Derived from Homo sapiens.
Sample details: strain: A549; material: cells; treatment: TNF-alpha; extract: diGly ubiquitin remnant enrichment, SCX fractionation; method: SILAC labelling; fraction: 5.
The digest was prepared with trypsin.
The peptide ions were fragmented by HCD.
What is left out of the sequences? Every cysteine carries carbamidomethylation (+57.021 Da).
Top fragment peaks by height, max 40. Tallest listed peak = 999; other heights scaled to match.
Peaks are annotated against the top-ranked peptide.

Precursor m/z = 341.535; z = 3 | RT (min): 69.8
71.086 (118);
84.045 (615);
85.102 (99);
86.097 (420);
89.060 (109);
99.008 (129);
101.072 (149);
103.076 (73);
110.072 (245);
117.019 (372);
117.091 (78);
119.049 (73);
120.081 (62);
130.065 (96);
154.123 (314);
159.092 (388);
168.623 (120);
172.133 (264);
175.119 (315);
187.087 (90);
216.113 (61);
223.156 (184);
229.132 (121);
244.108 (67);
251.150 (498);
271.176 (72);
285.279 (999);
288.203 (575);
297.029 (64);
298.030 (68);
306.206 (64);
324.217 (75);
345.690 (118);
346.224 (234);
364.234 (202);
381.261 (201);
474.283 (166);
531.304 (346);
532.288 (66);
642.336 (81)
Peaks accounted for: y1 175.119, y2 288.203, y3 474.283, y4 531.304, b2 251.150, b3 364.234, y2-NH3 271.176, y3-NH3^2 229.132, y5-NH3 642.336, b3-H2O 346.224, b5-NH3 532.288, a2 223.156, internal GW-CO 216.113, internal GW 244.108, immonium Q-NH3 84.045, immonium L/I 86.097, immonium Q 101.072, immonium H 110.072, immonium W 159.092
First choice: HLLQGWLR (near certain)
Share of listed intensity explained: 57% | Source protein: Condensin complex subunit 3 (NCAPG, Q9BPX3) | Residues: 268-275